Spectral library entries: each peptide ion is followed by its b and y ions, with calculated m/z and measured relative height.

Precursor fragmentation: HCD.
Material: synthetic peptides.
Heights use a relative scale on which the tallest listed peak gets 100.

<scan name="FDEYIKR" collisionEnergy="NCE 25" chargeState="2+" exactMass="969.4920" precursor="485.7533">
<ms2>
  <p mz="823.431" intensity="65" label="y6+"/>
  <p mz="708.404" intensity="92" label="y5+"/>
  <p mz="668.293" intensity="4" label="b5+"/>
  <p mz="579.361" intensity="71" label="y4+"/>
  <p mz="555.209" intensity="13" label="b4+"/>
  <p mz="416.298" intensity="46" label="y3+"/>
  <p mz="412.219" intensity="86" label="y6++"/>
  <p mz="392.145" intensity="37" label="b3+"/>
  <p mz="354.706" intensity="100" label="y5++"/>
  <p mz="303.214" intensity="27" label="y2+"/>
  <p mz="290.184" intensity="6" label="y4++"/>
  <p mz="263.103" intensity="90" label="b2+"/>
  <p mz="175.119" intensity="29" label="y1+"/>
</ms2>
</scan>

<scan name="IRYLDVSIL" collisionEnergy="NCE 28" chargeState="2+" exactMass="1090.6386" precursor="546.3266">
<ms2>
  <p mz="960.551" intensity="38" label="b8+"/>
  <p mz="847.467" intensity="100" label="b7+"/>
  <p mz="760.435" intensity="23" label="b6+"/>
  <p mz="661.367" intensity="20" label="b5+"/>
  <p mz="480.779" intensity="1" label="b8++"/>
  <p mz="424.237" intensity="12" label="b7++"/>
  <p mz="380.721" intensity="2" label="b6++"/>
  <p mz="332.218" intensity="2" label="y3+"/>
  <p mz="331.187" intensity="1" label="b5++"/>
  <p mz="270.192" intensity="1" label="b2+"/>
  <p mz="245.186" intensity="17" label="y2+"/>
  <p mz="132.102" intensity="25" label="y1+"/>
</ms2>
</scan>

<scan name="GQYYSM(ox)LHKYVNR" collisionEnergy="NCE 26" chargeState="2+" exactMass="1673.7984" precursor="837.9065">
<ms2>
  <p mz="1489.726" intensity="14" label="y11+"/>
  <p mz="1386.651" intensity="12" label="b11+"/>
  <p mz="1326.662" intensity="27" label="y10+"/>
  <p mz="1163.599" intensity="37" label="y9+"/>
  <p mz="1124.519" intensity="30" label="b9+"/>
  <p mz="1076.567" intensity="17" label="y8+"/>
  <p mz="996.424" intensity="26" label="b8+"/>
  <p mz="929.532" intensity="42" label="y7+"/>
  <p mz="816.448" intensity="100" label="y6+"/>
  <p mz="745.366" intensity="97" label="y11++"/>
  <p mz="679.389" intensity="74" label="y5+"/>
  <p mz="663.835" intensity="58" label="y10++"/>
  <p mz="582.303" intensity="35" label="y9++"/>
  <p mz="551.294" intensity="95" label="y4+"/>
  <p mz="538.787" intensity="9" label="y8++"/>
  <p mz="512.214" intensity="13" label="b4+"/>
  <p mz="388.230" intensity="33" label="y3+"/>
  <p mz="349.151" intensity="63" label="b3+"/>
  <p mz="289.162" intensity="34" label="y2+"/>
  <p mz="186.087" intensity="76" label="b2+"/>
  <p mz="175.119" intensity="27" label="y1+"/>
</ms2>
</scan>

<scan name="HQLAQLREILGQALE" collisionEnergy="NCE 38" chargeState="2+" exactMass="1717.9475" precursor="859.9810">
<ms2>
  <p mz="1581.896" intensity="17" label="y14+"/>
  <p mz="1458.818" intensity="5" label="b13+"/>
  <p mz="1453.837" intensity="52" label="y13+"/>
  <p mz="1387.781" intensity="6" label="b12+"/>
  <p mz="1340.753" intensity="26" label="y12+"/>
  <p mz="1269.716" intensity="11" label="y11+"/>
  <p mz="1259.722" intensity="13" label="b11+"/>
  <p mz="1202.700" intensity="9" label="b10+"/>
  <p mz="1141.658" intensity="8" label="y10+"/>
  <p mz="1089.616" intensity="9" label="b9+"/>
  <p mz="1028.573" intensity="6" label="y9+"/>
  <p mz="976.532" intensity="9" label="b8+"/>
  <p mz="847.490" intensity="4" label="b7+"/>
  <p mz="729.912" intensity="11" label="b13++"/>
  <p mz="694.394" intensity="43" label="b12++"/>
  <p mz="691.389" intensity="6" label="b6+"/>
  <p mz="630.365" intensity="16" label="b11++"/>
  <p mz="601.854" intensity="17" label="b10++"/>
  <p mz="578.305" intensity="7" label="b5+"/>
  <p mz="545.312" intensity="18" label="b9++"/>
  <p mz="488.770" intensity="22" label="b8++"/>
  <p mz="450.246" intensity="12" label="b4+"/>
  <p mz="424.248" intensity="2" label="b7++"/>
  <p mz="379.209" intensity="20" label="b3+"/>
  <p mz="332.182" intensity="2" label="y3+"/>
  <p mz="266.125" intensity="100" label="b2+"/>
  <p mz="261.145" intensity="21" label="y2+"/>
  <p mz="148.060" intensity="22" label="y1+"/>
</ms2>
</scan>

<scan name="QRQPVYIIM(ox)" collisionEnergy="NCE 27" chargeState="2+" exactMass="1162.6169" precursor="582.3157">
<ms2>
  <p mz="998.578" intensity="55" label="b8+"/>
  <p mz="885.494" intensity="100" label="b7+"/>
  <p mz="772.410" intensity="51" label="b6+"/>
  <p mz="751.406" intensity="1" label="y6+"/>
  <p mz="609.347" intensity="23" label="b5+"/>
  <p mz="555.285" intensity="7" label="y4+"/>
  <p mz="499.793" intensity="4" label="b8++"/>
  <p mz="443.251" intensity="22" label="b7++"/>
  <p mz="413.226" intensity="6" label="b3+"/>
  <p mz="392.221" intensity="8" label="y3+"/>
  <p mz="386.709" intensity="21" label="b6++"/>
  <p mz="305.177" intensity="5" label="b5++"/>
  <p mz="285.167" intensity="3" label="b2+"/>
  <p mz="279.137" intensity="77" label="y2+"/>
  <p mz="166.053" intensity="78" label="y1+"/>
</ms2>
</scan>

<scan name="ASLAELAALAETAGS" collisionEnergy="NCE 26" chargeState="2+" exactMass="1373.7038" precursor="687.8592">
<ms2>
  <p mz="1141.610" intensity="13" label="b12+"/>
  <p mz="1040.562" intensity="18" label="b11+"/>
  <p mz="1032.521" intensity="7" label="y11+"/>
  <p mz="911.520" intensity="37" label="b10+"/>
  <p mz="903.478" intensity="20" label="y10+"/>
  <p mz="840.483" intensity="70" label="b9+"/>
  <p mz="790.394" intensity="26" label="y9+"/>
  <p mz="727.398" intensity="100" label="b8+"/>
  <p mz="719.357" intensity="45" label="y8+"/>
  <p mz="656.361" intensity="85" label="b7+"/>
  <p mz="648.320" intensity="75" label="y7+"/>
  <p mz="585.324" intensity="61" label="b6+"/>
  <p mz="535.236" intensity="98" label="y6+"/>
  <p mz="472.240" intensity="54" label="b5+"/>
  <p mz="464.199" intensity="46" label="y5+"/>
  <p mz="343.198" intensity="53" label="b4+"/>
  <p mz="335.156" intensity="59" label="y4+"/>
  <p mz="272.160" intensity="37" label="b3+"/>
  <p mz="234.108" intensity="29" label="y3+"/>
  <p mz="163.071" intensity="58" label="y2+"/>
  <p mz="159.076" intensity="9" label="b2+"/>
  <p mz="106.050" intensity="22" label="y1+"/>
</ms2>
</scan>

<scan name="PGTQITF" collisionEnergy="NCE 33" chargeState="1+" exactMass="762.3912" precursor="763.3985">
<ms2>
  <p mz="598.320" intensity="8" label="b6+"/>
  <p mz="497.272" intensity="31" label="b5+"/>
  <p mz="384.188" intensity="100" label="b4+"/>
  <p mz="256.129" intensity="18" label="b3+"/>
  <p mz="166.086" intensity="8" label="y1+"/>
  <p mz="155.081" intensity="10" label="b2+"/>
</ms2>
</scan>

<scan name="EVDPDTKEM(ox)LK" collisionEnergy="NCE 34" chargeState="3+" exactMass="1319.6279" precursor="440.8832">
<ms2>
  <p mz="977.497" intensity="2" label="y8+"/>
  <p mz="880.444" intensity="25" label="y7+"/>
  <p mz="765.417" intensity="26" label="y6+"/>
  <p mz="664.370" intensity="14" label="y5+"/>
  <p mz="546.766" intensity="14" label="y9++"/>
  <p mz="536.275" intensity="21" label="y4+"/>
  <p mz="489.252" intensity="100" label="y8++"/>
  <p mz="440.726" intensity="14" label="y7++"/>
  <p mz="407.232" intensity="7" label="y3+"/>
  <p mz="383.212" intensity="23" label="y6++"/>
  <p mz="332.689" intensity="5" label="y5++"/>
  <p mz="260.197" intensity="6" label="y2+"/>
  <p mz="229.118" intensity="1" label="b2+"/>
  <p mz="147.113" intensity="13" label="y1+"/>
</ms2>
</scan>

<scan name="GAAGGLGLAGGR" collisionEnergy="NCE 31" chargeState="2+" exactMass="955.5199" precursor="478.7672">
<ms2>
  <p mz="828.469" intensity="20" label="y10+"/>
  <p mz="757.432" intensity="57" label="y9+"/>
  <p mz="700.410" intensity="28" label="y8+"/>
  <p mz="643.389" intensity="17" label="y7+"/>
  <p mz="530.305" intensity="100" label="y6+"/>
  <p mz="473.283" intensity="13" label="y5+"/>
  <p mz="427.230" intensity="4" label="b6+"/>
  <p mz="414.738" intensity="3" label="y10++"/>
  <p mz="379.219" intensity="1" label="y9++"/>
  <p mz="360.199" intensity="31" label="y4+"/>
  <p mz="322.198" intensity="3" label="y7++"/>
  <p mz="314.146" intensity="8" label="b5+"/>
  <p mz="289.162" intensity="13" label="y3+"/>
  <p mz="257.124" intensity="5" label="b4+"/>
  <p mz="232.140" intensity="1" label="y2+"/>
  <p mz="200.103" intensity="9" label="b3+"/>
  <p mz="175.119" intensity="4" label="y1+"/>
  <p mz="129.066" intensity="22" label="b2+"/>
</ms2>
</scan>

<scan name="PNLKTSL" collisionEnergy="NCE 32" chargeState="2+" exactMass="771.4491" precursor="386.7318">
<ms2>
  <p mz="675.404" intensity="51" label="y6+"/>
  <p mz="641.362" intensity="8" label="b6+"/>
  <p mz="561.361" intensity="25" label="y5+"/>
  <p mz="554.330" intensity="11" label="b5+"/>
  <p mz="453.282" intensity="9" label="b4+"/>
  <p mz="448.277" intensity="85" label="y4+"/>
  <p mz="325.187" intensity="32" label="b3+"/>
  <p mz="321.184" intensity="17" label="b6++"/>
  <p mz="320.182" intensity="14" label="y3+"/>
  <p mz="277.668" intensity="4" label="b5++"/>
  <p mz="219.134" intensity="42" label="y2+"/>
  <p mz="212.103" intensity="100" label="b2+"/>
  <p mz="132.102" intensity="60" label="y1+"/>
</ms2>
</scan>

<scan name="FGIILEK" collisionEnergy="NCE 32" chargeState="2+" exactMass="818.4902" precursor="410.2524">
<ms2>
  <p mz="672.429" intensity="100" label="y6+"/>
  <p mz="615.408" intensity="26" label="y5+"/>
  <p mz="502.324" intensity="60" label="y4+"/>
  <p mz="431.265" intensity="2" label="b4+"/>
  <p mz="389.239" intensity="76" label="y3+"/>
  <p mz="318.181" intensity="15" label="b3+"/>
  <p mz="308.207" intensity="1" label="y5++"/>
  <p mz="276.155" intensity="55" label="y2+"/>
  <p mz="205.097" intensity="36" label="b2+"/>
  <p mz="147.113" intensity="37" label="y1+"/>
</ms2>
</scan>

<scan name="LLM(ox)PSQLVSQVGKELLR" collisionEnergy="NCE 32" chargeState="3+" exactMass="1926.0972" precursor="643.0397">
<ms2>
  <p mz="1369.816" intensity="1" label="y12+"/>
  <p mz="1241.758" intensity="4" label="y11+"/>
  <p mz="1128.674" intensity="10" label="y10+"/>
  <p mz="1029.605" intensity="23" label="y9+"/>
  <p mz="942.573" intensity="5" label="y8+"/>
  <p mz="850.972" intensity="15" label="y15++"/>
  <p mz="814.515" intensity="9" label="y7+"/>
  <p mz="777.454" intensity="100" label="y14++"/>
  <p mz="728.928" intensity="13" label="y13++"/>
  <p mz="715.446" intensity="19" label="y6+"/>
  <p mz="685.412" intensity="7" label="y12++"/>
  <p mz="658.425" intensity="3" label="y5+"/>
  <p mz="621.382" intensity="6" label="y11++"/>
  <p mz="564.840" intensity="7" label="y10++"/>
  <p mz="530.330" intensity="5" label="y4+"/>
  <p mz="515.306" intensity="9" label="y9++"/>
  <p mz="407.761" intensity="1" label="y7++"/>
  <p mz="401.287" intensity="4" label="y3+"/>
  <p mz="374.211" intensity="17" label="b3+"/>
  <p mz="358.227" intensity="2" label="y6++"/>
  <p mz="288.203" intensity="2" label="y2+"/>
  <p mz="227.175" intensity="26" label="b2+"/>
  <p mz="175.119" intensity="5" label="y1+"/>
</ms2>
</scan>

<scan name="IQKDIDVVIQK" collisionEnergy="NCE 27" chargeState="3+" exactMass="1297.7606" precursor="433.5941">
<ms2>
  <p mz="1024.604" intensity="1" label="b9+"/>
  <p mz="929.530" intensity="23" label="y8+"/>
  <p mz="911.520" intensity="15" label="b8+"/>
  <p mz="814.503" intensity="7" label="y7+"/>
  <p mz="812.451" intensity="30" label="b7+"/>
  <p mz="713.383" intensity="51" label="b6+"/>
  <p mz="701.419" intensity="34" label="y6+"/>
  <p mz="598.356" intensity="8" label="b5+"/>
  <p mz="593.346" intensity="33" label="y10++"/>
  <p mz="586.392" intensity="41" label="y5+"/>
  <p mz="529.316" intensity="45" label="y9++"/>
  <p mz="487.324" intensity="100" label="y4+"/>
  <p mz="485.272" intensity="14" label="b4+"/>
  <p mz="456.263" intensity="5" label="b8++"/>
  <p mz="406.729" intensity="16" label="b7++"/>
  <p mz="388.255" intensity="79" label="y3+"/>
  <p mz="370.245" intensity="2" label="b3+"/>
  <p mz="357.195" intensity="34" label="b6++"/>
  <p mz="293.700" intensity="6" label="y5++"/>
  <p mz="275.171" intensity="29" label="y2+"/>
  <p mz="244.166" intensity="10" label="y4++"/>
  <p mz="242.150" intensity="30" label="b2+"/>
  <p mz="194.631" intensity="1" label="y3++"/>
  <p mz="147.113" intensity="18" label="y1+"/>
</ms2>
</scan>

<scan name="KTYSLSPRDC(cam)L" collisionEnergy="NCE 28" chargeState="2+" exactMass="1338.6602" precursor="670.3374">
<ms2>
  <p mz="1211.573" intensity="78" label="y10+"/>
  <p mz="1110.525" intensity="100" label="y9+"/>
  <p mz="1048.542" intensity="4" label="b9+"/>
  <p mz="947.461" intensity="68" label="y8+"/>
  <p mz="860.429" intensity="35" label="y7+"/>
  <p mz="747.345" intensity="76" label="y6+"/>
  <p mz="680.361" intensity="12" label="b6+"/>
  <p mz="660.313" intensity="49" label="y5+"/>
  <p mz="604.790" intensity="7" label="b10++"/>
  <p mz="593.329" intensity="16" label="b5+"/>
  <p mz="524.775" intensity="9" label="b9++"/>
  <p mz="480.245" intensity="7" label="b4+"/>
  <p mz="393.213" intensity="10" label="b3+"/>
  <p mz="292.133" intensity="3" label="y2+"/>
  <p mz="230.150" intensity="28" label="b2+"/>
</ms2>
</scan>